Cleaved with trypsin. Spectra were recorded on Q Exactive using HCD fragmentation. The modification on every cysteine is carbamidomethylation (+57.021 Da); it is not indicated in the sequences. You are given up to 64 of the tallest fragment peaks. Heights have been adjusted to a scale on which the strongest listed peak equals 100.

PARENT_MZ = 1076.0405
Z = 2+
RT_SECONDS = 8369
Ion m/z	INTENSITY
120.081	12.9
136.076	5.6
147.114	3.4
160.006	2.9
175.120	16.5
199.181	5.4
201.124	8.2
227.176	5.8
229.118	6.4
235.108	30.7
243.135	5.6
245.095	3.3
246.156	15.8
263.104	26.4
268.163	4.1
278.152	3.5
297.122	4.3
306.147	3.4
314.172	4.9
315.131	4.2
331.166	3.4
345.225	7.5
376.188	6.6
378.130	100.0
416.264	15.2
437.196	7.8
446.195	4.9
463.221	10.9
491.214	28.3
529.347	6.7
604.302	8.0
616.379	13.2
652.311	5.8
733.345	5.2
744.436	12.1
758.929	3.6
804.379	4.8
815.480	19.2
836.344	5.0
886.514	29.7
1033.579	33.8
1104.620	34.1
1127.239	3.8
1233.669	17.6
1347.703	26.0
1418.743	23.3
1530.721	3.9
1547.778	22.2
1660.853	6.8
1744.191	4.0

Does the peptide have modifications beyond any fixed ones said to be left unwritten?
None to report.

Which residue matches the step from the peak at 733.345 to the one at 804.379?
The match is alanine (A): gap 71.034, residue mass 71.037.

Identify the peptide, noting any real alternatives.
DFDLIEANEAFAAQSIAVAR
Assignment confidence: 99%

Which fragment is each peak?
378.130 b3 | 1104.620 y11 | 1033.579 y10 | 235.108 a2 | 886.514 y9 | 491.214 b4 | 263.104 b2 | 1347.703 y13 | 1418.743 y14 | 1547.778 y15 | 815.480 y8 | 1233.669 y12 | 175.120 y1 | 246.156 y2 | 416.264 y4 | 616.379 y6 | 120.081 F immonium | 744.436 y7 | 463.221 a4 | 201.124 SI internal | 604.302 b5 | 345.225 y3 | 1660.853 y16 | 529.347 y5 | 376.188 FDL internal | 229.118 DL internal | 227.176 LI internal | 243.135 IE internal | 199.181 LI-CO internal | 733.345 b6 | 314.172 IEA internal | 804.379 b7 | 297.122 EAN-H2O internal | 315.131 EAN internal | 245.095 b2-H2O